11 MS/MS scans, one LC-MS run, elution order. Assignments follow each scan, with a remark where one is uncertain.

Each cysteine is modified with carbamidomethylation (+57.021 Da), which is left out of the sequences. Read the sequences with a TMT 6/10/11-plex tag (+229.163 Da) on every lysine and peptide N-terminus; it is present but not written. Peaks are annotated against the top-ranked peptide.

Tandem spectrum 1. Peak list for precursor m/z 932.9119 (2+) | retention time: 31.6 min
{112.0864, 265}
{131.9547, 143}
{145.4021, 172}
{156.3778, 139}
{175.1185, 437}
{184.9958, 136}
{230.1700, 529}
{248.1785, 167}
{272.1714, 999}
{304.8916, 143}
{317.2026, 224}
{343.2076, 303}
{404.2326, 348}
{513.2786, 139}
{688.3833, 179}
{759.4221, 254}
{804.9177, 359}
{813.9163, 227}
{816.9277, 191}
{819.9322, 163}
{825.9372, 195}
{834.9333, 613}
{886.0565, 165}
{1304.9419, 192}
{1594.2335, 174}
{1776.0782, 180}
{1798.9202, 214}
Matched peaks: cleaved tag = 230.17 | y1 = 175.12 | b2 = 404.23 | y3 = 343.21 | imm R-17 = 112.09 | b6 = 759.42 | b1 = 317.20 | b5 = 688.38
Potential peptides:
  SSVQGAS[+79.9663]SREGS[+79.9663]PAR	0.40
  SSVQGASS[+79.9663]REGS[+79.9663]PAR	0.35
  SSVQGAS[+79.9663]S[+79.9663]REGSPAR	0.10
Observed mass: 1863.809 Da

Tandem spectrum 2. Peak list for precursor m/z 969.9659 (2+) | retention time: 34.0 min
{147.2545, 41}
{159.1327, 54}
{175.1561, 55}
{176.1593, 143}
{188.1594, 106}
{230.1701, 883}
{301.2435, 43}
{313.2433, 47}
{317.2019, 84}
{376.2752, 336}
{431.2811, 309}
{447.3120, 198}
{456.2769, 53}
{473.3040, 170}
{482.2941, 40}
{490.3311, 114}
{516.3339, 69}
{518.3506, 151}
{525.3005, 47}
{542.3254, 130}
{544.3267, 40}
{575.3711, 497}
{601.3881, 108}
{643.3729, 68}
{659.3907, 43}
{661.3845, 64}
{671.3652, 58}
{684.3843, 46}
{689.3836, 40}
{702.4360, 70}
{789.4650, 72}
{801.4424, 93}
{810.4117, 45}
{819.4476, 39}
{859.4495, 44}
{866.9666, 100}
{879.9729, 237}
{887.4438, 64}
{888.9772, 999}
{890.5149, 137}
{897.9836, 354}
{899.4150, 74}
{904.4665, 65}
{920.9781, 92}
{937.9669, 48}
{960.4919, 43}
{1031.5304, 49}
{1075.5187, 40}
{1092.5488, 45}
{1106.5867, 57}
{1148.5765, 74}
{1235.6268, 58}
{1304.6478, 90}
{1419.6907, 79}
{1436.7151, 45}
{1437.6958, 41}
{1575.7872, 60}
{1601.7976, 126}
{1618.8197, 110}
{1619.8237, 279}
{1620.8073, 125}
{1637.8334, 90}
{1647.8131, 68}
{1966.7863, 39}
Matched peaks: cleaved tag = 230.17 | y1 = 376.28 | y2 = 447.31 | b2 = 473.30 | y3 = 518.35 | y7-64 = 890.51 | b3-18 = 542.33 | y4-64 = 601.39 | p-98^2+ = 920.98 | b1 = 317.20 | y6-64 = 789.47 | y5-64 = 702.44 | a4 = 661.38 | b6-98 = 887.44 | b4-18 = 671.37 | b2-17 = 456.28 | p-64^2+ = 937.97 | b8-98 = 1075.52 | b4 = 689.38
Potential peptides:
  SRSES[+79.9663]ETSTM[+15.9949]AAK	0.45
  SRSESETS[+79.9663]TM[+15.9949]AAK	0.20
  SRS[+79.9663]ESETSTM[+15.9949]AAK	0.15
  SRSESET[+79.9663]STM[+15.9949]AAK	0.10
Observed mass: 1937.917 Da

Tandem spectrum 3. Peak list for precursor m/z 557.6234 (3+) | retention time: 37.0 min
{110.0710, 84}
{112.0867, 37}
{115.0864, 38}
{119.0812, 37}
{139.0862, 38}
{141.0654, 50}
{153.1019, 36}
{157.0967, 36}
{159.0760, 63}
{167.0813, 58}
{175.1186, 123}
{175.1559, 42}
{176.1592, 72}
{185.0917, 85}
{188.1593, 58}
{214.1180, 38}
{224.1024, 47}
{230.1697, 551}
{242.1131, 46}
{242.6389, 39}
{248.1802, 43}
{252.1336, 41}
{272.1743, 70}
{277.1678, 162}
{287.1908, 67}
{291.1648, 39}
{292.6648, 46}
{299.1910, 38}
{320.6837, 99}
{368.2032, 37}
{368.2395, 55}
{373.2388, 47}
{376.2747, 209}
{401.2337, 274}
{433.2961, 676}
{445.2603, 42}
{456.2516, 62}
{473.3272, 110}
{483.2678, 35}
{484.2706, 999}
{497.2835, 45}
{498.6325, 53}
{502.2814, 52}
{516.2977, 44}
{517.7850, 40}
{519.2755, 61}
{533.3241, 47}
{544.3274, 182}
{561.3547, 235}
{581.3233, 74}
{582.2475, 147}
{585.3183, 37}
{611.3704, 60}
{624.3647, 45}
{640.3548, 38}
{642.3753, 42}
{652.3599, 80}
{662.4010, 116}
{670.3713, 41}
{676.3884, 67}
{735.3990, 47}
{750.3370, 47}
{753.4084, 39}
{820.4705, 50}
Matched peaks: b3-98 = 484.27 | y2 = 433.30 | cleaved tag = 230.17 | b2 = 401.23 | y3 = 561.35 | y1 = 376.27 | y3-17 = 544.33 | b3 = 582.25 | y4 = 662.40 | b5-98 = 652.36 | b4-98 = 581.32 | b1 = 287.19 | internal TG = 159.08 | internal TG-18 = 141.07 | y6 = 820.47 | b5 = 750.34 | a2 = 373.24 | b6-98 = 753.41
Potential peptides:
  GNT[+79.9663]PATGTTQGK	0.99
Observed mass: 1669.848 Da

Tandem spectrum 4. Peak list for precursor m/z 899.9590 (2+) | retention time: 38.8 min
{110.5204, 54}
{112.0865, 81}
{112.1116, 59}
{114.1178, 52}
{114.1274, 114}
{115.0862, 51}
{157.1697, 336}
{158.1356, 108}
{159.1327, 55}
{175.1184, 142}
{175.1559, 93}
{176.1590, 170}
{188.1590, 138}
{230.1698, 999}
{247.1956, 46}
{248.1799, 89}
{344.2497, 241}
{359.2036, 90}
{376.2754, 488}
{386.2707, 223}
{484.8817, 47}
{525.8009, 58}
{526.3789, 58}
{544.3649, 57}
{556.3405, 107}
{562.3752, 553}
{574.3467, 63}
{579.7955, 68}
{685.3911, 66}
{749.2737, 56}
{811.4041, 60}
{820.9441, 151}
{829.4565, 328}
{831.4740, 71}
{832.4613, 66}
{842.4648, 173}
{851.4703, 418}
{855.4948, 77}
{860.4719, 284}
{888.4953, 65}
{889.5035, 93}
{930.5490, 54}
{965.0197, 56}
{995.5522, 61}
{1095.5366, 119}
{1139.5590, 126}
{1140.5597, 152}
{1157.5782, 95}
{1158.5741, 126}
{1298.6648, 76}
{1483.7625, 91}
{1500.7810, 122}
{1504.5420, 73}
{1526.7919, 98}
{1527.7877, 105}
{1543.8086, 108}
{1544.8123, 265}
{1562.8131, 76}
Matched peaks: cleaved tag = 230.17 | y3 = 562.38 | y1 = 376.28 | b1 = 386.27 | b9-98 13C = 1140.56 | b9-98 = 1139.56 | b3-98 = 556.34 | imm R-17 = 112.09 | y6 = 831.47 | y7 = 888.50 | y3-18 = 544.36
Potential peptides:
  RTS[+79.9663]QEGPGDSVK	0.65
  RT[+79.9663]SQEGPGDSVK	0.30
Observed mass: 1797.903 Da

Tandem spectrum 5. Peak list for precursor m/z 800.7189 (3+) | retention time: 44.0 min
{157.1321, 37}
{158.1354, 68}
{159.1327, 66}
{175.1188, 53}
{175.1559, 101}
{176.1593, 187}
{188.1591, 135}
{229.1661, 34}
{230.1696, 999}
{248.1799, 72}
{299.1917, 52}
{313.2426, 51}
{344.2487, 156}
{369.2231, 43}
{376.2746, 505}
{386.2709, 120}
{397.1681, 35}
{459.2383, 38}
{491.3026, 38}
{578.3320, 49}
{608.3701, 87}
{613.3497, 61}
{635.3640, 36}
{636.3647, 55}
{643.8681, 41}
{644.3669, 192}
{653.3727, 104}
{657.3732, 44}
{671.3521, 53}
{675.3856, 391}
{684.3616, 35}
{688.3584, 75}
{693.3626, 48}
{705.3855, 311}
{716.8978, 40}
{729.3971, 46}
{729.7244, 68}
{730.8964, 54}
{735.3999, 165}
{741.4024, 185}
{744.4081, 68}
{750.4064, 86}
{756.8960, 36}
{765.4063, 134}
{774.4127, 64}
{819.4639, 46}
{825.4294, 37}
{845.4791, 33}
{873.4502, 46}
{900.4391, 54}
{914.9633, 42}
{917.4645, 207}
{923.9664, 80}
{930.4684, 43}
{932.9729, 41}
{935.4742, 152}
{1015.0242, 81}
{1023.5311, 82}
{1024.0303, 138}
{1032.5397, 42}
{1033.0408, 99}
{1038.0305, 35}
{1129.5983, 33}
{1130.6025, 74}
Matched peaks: cleaved tag = 230.17 | y1 = 376.27 | y4 = 675.39 | b4-98 = 705.39 | b6-98 = 917.46 | y8-98^2+ = 644.37 | b1 = 386.27 | a3 = 608.37 | y10-98^2+ = 750.41 | y5-98 = 744.41 | b3 = 636.36 | b9-98^2+ = 730.90 | y3 = 578.33 | y8^2+ = 693.36 | y6-98 = 873.45 | y4-18 = 657.37 | y2 = 491.30 | b6-98^2+ = 459.24
Potential peptides:
  RSYS[+79.9663]PDGKES[+79.9663]PSDK	0.98
Observed mass: 2399.135 Da

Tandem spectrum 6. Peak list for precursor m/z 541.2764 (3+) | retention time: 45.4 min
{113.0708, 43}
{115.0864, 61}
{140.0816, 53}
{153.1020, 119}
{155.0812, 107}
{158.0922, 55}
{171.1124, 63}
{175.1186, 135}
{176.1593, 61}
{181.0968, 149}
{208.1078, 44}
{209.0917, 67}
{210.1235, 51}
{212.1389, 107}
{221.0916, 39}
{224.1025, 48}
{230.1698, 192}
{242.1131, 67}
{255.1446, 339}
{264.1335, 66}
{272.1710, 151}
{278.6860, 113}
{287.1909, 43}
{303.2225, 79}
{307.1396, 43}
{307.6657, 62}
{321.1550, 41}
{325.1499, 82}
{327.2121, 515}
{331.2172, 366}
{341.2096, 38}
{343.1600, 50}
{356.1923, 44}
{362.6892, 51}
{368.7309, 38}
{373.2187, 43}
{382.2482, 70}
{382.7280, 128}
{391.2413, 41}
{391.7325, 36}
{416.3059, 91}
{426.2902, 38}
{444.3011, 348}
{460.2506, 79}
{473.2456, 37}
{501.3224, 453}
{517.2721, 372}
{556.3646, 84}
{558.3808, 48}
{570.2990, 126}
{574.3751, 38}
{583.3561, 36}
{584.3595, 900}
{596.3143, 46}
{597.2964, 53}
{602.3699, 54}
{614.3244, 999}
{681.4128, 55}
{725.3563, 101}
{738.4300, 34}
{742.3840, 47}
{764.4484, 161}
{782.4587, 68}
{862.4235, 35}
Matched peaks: y6 = 614.32 | b4-98 = 584.36 | b3 = 501.32 | y5 = 517.27 | b1 = 331.22 | b2 = 444.30 | y2-17 = 255.14 | cleaved tag = 230.17 | y2 = 272.17 | y1 = 175.12 | internal PG = 155.08 | y7-17 = 725.36 | a2 = 416.31 | a1 = 303.22 | y4 = 460.25 | b6-98 = 782.46 | internal PGS = 242.11 | internal LG = 171.11 | y6^2+ = 307.67 | y1-17 = 158.09 | b5-98 = 681.41 | y6-17 = 597.30 | y7-18^2+ = 362.69 | internal PGST = 343.16 | internal PGS-18 = 224.10 | y7 = 742.38 | y6-18 = 596.31 | y3-17 = 356.19 | y3 = 373.22 | b2-18 = 426.29 | b6-18 = 862.42
Potential peptides:
  TLGT[+79.9663]PTQPGSTPR	0.85
  TLGTPT[+79.9663]QPGSTPR	0.15
Observed mass: 1620.807 Da

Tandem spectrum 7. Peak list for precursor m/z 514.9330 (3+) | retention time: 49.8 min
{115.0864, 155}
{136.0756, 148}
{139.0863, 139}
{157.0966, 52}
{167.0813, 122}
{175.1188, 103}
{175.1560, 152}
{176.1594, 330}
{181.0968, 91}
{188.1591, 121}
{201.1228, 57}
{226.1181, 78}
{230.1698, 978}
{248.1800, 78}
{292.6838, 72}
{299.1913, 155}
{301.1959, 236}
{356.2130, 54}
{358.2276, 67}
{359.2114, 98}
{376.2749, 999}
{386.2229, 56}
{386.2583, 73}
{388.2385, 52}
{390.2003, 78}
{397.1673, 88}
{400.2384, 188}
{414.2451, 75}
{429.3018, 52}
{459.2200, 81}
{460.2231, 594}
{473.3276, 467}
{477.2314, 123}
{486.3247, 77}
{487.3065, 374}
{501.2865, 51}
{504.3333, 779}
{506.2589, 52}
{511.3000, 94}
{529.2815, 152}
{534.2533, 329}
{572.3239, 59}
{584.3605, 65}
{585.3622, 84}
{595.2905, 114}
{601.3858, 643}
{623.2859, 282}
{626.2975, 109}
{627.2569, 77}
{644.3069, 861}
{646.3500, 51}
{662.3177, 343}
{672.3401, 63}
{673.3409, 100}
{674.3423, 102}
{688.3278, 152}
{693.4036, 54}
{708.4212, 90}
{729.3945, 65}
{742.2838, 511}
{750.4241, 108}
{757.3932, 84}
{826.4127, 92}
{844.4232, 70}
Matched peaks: y1 = 376.27 | cleaved tag = 230.17 | b4-98 = 644.31 | y2 = 504.33 | y3 = 601.39 | b4 = 742.28 | y2-17 = 487.31 | y3^2+ = 301.20 | b2-98 = 400.24 | b3-98 = 529.28 | b1 = 397.17 | b5-98 = 757.39 | internal PQ = 226.12 | y2-18 = 486.32 | b3 = 627.26 | y3-17^2+ = 292.68 | b6-98 = 844.42 | y3-17 = 584.36 | internal LS = 201.12
Potential peptides:
  S[+79.9663]TEDLSPQK	0.95
Observed mass: 1541.777 Da

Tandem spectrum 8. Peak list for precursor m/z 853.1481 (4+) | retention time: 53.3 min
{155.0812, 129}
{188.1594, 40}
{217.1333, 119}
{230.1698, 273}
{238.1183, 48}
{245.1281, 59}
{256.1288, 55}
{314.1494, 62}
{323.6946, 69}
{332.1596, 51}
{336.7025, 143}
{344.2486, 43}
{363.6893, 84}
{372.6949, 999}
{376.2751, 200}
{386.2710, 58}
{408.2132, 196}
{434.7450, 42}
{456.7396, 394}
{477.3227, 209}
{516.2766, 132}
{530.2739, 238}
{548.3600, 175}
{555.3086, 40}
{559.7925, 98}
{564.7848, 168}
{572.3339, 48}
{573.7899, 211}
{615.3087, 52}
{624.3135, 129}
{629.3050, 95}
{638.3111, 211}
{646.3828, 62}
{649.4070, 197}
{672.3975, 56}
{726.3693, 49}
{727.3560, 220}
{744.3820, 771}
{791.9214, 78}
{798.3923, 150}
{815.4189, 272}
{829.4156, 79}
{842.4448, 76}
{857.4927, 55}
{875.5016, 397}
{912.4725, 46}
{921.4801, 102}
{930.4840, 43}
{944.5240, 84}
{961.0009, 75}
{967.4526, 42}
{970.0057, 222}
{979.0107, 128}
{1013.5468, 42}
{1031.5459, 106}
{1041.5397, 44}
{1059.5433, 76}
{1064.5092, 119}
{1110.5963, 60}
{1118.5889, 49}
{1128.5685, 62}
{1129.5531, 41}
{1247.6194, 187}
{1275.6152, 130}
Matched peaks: b5^2+ = 372.69 | b5 = 744.38 | y6 = 875.50 | b7^2+ = 456.74 | cleaved tag = 230.17 | b6 = 815.42 | b8^2+ = 530.27 | b5-17 = 727.36 | b10^2+ = 638.31 | b9^2+ = 573.79 | y2 = 477.32 | y1 = 376.28 | y4 = 649.41 | b6^2+ = 408.21 | a10 = 1247.62 | y3 = 548.36 | b9-18^2+ = 564.78 | b6-17 = 798.39 | y8-98^2+ = 516.28 | b10 = 1275.62 | internal PG = 155.08 | internal PF-28 = 217.13 | y8-98 = 1031.55 | b10-18^2+ = 629.31 | b5-18^2+ = 363.69 | y7-98 = 944.52 | b8 = 1059.54 | b9-18 = 1128.57 | internal PFS-18 = 314.15 | internal PF = 245.13 | b1 = 386.27 | internal PGT = 256.13 | y6-18 = 857.49 | internal PFS = 332.16 | b5-18 = 726.37 | b3 = 572.33 | internal PGT-18 = 238.12 | b7 = 912.47 | b8-18 = 1041.54 | b3-17 = 555.31
Potential peptides:
  RGEGDAPFSEPGTTS[+79.9663]TQRPSS[+79.9663]PETATK	0.20
  RGEGDAPFSEPGTTST[+79.9663]QRPSS[+79.9663]PETATK	0.15
  RGEGDAPFSEPGTT[+79.9663]STQRPSS[+79.9663]PETATK	0.15
  RGEGDAPFSEPGTTSTQRPS[+79.9663]S[+79.9663]PETATK	0.15
Observed mass: 3408.563 Da

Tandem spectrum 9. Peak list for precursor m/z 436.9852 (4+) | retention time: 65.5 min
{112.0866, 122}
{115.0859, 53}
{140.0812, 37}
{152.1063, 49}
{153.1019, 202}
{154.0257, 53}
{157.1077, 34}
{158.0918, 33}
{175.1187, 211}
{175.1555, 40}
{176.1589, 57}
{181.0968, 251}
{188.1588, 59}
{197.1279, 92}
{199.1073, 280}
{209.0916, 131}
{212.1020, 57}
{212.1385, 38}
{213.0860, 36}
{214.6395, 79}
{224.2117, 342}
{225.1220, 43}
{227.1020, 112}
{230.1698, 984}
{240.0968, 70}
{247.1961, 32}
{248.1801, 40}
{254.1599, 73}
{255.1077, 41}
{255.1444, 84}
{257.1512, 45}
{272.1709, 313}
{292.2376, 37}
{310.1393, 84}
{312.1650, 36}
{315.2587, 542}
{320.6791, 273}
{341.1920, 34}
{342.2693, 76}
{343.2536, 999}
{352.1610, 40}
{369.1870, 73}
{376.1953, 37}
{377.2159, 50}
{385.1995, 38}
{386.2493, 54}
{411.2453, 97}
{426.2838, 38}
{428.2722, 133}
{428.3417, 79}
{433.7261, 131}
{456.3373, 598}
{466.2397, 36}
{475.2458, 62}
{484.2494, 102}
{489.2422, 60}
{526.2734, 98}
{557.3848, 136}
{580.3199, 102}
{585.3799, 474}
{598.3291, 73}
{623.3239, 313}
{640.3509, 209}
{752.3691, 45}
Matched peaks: b1 = 343.25 | cleaved tag = 230.17 | b2 = 456.34 | a1 = 315.26 | b3 = 585.38 | y2 = 272.17 | y5-17 = 623.32 | internal PE-28 = 199.11 | y5^2+ = 320.68 | y1 = 175.12 | y5 = 640.35 | a3 = 557.38 | y3 = 428.27 | internal PE-18 = 209.09 | y7^2+ = 433.73 | imm R-17 = 112.09 | internal PE = 227.10 | y4-17 = 526.27 | y3-17 = 411.25 | y2-17 = 255.14 | y3^2+ = 214.64 | a2 = 428.34 | internal PDR = 369.19 | y2-18 = 254.16 | y8-98^2+ = 475.25 | y6-17 = 752.37 | y6^2+ = 385.20 | y6-18^2+ = 376.20 | internal PD = 213.09 | internal PDRP = 466.24 | y5-17^2+ = 312.17 | y1-18 = 157.11 | y1-17 = 158.09
Potential peptides:
  ILELT[+79.9663]PEPDRPR	0.99
Observed mass: 1743.912 Da

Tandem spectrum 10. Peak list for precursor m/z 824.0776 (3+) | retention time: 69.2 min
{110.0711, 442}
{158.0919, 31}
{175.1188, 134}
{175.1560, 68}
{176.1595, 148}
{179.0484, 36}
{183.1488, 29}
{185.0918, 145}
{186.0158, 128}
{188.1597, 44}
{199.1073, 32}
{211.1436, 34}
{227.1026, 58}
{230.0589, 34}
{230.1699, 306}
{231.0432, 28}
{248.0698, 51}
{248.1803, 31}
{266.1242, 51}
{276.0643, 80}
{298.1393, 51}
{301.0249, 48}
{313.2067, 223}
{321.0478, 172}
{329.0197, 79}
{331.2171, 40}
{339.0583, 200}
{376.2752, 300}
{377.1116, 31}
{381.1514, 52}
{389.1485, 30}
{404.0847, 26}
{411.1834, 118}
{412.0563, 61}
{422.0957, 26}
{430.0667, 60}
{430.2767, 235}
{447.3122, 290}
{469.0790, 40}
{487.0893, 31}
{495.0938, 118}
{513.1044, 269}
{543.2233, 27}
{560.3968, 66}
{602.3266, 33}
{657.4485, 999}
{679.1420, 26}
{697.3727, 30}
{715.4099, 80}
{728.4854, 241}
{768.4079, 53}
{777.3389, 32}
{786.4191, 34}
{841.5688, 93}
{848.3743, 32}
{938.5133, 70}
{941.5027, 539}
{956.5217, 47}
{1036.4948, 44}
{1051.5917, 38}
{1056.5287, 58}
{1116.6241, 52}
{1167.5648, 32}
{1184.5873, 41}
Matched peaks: y9 = 941.50 | imm H = 110.07 | cleaved tag = 230.17 | y4 = 430.28 | y1 = 175.12 | b1 = 411.18 | y7 = 715.41 | b8-98 = 938.51 | y10 = 1056.53 | b6-98 = 768.41 | internal HQD = 381.15 | internal PEA = 298.14 | b8 = 1036.49 | y11 = 1184.59 | b9-98 = 1051.59 | y6 = 602.33 | b5-18 = 777.34 | y11-17 = 1167.56 | b6-18 = 848.37 | y1-17 = 158.09 | b5-98 = 697.37
Potential peptides:
  T[+79.9663]PEASAIGLHQDPELGDAALR	0.90
  TPEAS[+79.9663]AIGLHQDPELGDAALR	0.10
Observed mass: 2469.211 Da

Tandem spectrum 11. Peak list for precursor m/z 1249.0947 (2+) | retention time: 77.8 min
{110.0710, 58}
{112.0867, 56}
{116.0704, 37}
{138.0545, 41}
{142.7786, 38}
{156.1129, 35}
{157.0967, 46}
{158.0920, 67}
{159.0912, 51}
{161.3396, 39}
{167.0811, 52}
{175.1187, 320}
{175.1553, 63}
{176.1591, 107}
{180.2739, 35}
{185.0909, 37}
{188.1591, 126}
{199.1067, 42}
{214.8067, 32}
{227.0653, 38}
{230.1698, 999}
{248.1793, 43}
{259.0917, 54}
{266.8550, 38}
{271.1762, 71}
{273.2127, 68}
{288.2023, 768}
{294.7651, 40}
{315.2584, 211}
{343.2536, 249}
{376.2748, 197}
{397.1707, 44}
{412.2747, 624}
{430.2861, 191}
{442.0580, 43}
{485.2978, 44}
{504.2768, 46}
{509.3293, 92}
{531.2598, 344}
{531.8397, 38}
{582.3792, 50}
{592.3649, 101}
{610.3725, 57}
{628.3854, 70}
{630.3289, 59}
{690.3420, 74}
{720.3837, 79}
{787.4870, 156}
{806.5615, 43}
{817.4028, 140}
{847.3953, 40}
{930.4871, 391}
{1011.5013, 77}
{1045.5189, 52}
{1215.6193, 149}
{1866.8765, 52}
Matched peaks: cleaved tag = 230.17 | y2 = 288.20 | b2-98 = 412.27 | y8 = 930.49 | y1 = 175.12 | b1 = 343.25 | a1 = 315.26 | y11 = 1215.62 | y7 = 817.40 | b3-98 = 509.33 | b4-18 = 690.34 | y2-17 = 271.18 | y1-17 = 158.09 | b4-98 = 610.37 | imm R-17 = 112.09 | internal PS-18 = 167.08 | y9 = 1045.52 | y4 = 504.28 | internal PS-28 = 157.10 | internal PT = 199.11 | internal PS = 185.09
Potential peptides:
  LS[+79.9663]PTPSM[+15.9949]QDGLDLPSETDLR	0.45
  LSPTPS[+79.9663]M[+15.9949]QDGLDLPSETDLR	0.45
  LSPT[+79.9663]PSM[+15.9949]QDGLDLPSETDLR	0.10
Observed mass: 2496.175 Da

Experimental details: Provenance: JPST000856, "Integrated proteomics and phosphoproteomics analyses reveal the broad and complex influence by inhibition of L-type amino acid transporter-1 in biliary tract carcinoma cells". Organism of origin: Homo sapiens. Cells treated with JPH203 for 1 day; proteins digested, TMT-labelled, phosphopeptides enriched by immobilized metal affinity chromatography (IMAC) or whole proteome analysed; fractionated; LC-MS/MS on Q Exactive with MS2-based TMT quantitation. Sample conditions: strain: KKU-100; material: biliary tract cancer cells; extract: IMAC phosphopeptide enrichment. Cleavage enzyme: trypsin. The data come from Q Exactive.